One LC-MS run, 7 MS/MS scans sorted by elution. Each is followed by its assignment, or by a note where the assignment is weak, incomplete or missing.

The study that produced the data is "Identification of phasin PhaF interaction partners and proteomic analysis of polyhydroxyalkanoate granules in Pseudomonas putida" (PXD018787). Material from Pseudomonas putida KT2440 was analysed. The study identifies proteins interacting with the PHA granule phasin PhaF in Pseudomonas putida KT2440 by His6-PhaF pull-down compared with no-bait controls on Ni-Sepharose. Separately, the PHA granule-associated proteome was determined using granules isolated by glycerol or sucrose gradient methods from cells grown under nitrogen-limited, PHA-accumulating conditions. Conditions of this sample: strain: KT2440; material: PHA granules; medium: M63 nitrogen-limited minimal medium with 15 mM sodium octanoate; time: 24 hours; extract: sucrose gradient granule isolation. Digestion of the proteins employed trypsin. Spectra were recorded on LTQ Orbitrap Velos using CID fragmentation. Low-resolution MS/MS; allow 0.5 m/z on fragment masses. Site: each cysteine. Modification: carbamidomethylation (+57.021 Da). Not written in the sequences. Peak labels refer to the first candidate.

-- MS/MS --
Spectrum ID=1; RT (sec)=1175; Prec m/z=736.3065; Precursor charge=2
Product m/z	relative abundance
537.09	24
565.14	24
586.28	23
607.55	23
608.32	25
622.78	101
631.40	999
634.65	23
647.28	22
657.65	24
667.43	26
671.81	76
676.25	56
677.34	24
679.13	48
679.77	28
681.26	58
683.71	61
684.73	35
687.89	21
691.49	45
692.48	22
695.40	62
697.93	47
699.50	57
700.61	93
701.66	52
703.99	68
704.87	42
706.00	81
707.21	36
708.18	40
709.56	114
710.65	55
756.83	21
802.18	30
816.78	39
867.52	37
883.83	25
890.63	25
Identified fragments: no ion series assigned
Top candidate: no peptide assigned

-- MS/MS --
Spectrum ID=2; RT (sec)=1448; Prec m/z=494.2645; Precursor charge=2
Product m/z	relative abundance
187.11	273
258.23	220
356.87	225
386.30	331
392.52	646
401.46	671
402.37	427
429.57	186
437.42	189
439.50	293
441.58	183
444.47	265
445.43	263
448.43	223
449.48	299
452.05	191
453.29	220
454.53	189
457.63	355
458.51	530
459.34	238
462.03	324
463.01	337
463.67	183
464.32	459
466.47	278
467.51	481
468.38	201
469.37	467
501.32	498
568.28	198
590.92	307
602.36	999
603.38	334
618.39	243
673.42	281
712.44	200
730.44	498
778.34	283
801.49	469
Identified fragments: 501.32 is y4 | 602.36 is y5 | 673.42 is y6 | 730.44 is y7 | 801.49 is y8 | 401.46 is y8^2+ | 187.11 is b2 | 258.23 is b3 | 386.30 is b5 | 712.44 is y7-18 | 356.87 is y7-18^2+ | 568.28 is b7-18 | 603.38 is y5 iso1
Top candidate: GEAGATVQVR, highly likely, 90%

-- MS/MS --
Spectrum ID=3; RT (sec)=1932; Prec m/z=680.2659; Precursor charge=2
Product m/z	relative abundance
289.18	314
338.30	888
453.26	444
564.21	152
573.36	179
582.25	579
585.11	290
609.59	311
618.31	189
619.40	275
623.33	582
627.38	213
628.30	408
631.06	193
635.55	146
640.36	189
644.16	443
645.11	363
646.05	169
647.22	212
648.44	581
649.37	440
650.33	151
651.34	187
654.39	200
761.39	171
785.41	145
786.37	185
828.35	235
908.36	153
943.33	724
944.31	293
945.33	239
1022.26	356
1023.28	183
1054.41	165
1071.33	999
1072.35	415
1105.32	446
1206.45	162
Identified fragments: no ion series assigned
Top candidate: none found

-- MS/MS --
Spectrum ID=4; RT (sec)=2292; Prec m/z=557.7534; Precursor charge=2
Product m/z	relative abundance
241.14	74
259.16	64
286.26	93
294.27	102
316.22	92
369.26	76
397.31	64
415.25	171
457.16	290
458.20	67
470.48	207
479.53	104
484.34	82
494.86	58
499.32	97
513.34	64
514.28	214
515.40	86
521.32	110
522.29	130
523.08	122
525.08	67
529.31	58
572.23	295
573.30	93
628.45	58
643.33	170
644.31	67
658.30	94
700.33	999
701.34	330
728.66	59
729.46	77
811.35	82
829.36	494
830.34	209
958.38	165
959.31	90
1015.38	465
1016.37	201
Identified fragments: no ion series assigned
Top candidate: none found

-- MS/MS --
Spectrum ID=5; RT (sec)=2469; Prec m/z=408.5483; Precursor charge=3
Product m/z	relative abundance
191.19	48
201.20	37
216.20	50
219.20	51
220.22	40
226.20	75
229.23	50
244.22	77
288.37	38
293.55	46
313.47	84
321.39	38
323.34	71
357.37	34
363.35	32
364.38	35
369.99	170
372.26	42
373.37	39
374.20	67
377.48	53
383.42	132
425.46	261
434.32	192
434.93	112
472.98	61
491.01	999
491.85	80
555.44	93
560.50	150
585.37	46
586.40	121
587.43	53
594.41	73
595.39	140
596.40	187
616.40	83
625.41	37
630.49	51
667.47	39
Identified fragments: 625.41 is y5 | 313.47 is y5^2+ | 369.99 is y6^2+ | 434.32 is y7^2+ | 491.01 is y8^2+ | 555.44 is y9^2+ | 244.22 is b2 | 357.37 is b3 | 425.46 is y3 or y7-18^2+
Top candidate: NELELAEHLR, highly likely, 95%

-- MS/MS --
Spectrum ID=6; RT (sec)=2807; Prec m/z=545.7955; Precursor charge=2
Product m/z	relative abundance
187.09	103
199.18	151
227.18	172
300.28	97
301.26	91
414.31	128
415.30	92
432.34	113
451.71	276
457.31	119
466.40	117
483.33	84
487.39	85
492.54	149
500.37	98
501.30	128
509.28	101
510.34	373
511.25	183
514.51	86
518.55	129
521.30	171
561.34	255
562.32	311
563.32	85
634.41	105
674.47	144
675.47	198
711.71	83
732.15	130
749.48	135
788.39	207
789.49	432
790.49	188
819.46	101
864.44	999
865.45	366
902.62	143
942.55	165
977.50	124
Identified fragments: 521.30 is y4 | 634.41 is y5 | 749.48 is y6 | 864.44 is y7 | 977.50 is y8 | 227.18 is b2 | 457.31 is b4 | 199.18 is a2 | 865.45 is y7 iso1
Top candidate: ILDDLTLCK, more likely than not, 65%

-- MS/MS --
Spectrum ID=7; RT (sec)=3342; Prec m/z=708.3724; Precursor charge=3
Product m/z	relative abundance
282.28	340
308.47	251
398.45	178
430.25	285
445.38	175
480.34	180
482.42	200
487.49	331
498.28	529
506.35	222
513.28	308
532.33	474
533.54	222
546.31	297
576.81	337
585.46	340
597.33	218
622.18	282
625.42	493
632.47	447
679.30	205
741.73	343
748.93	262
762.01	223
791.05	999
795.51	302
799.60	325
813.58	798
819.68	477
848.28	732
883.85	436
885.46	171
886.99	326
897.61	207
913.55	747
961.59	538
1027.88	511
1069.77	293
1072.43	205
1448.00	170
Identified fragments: 741.73 is y7 | 883.85 is y9 | 1069.77 is y11 | 632.47 is y13^2+ | 430.25 is b4 | 585.46 is b11^2+ | 791.05 is y16^2+ or b16^2+
Top candidate: DDAQLIGFHGDAAAPTAVLLK, about even, 60%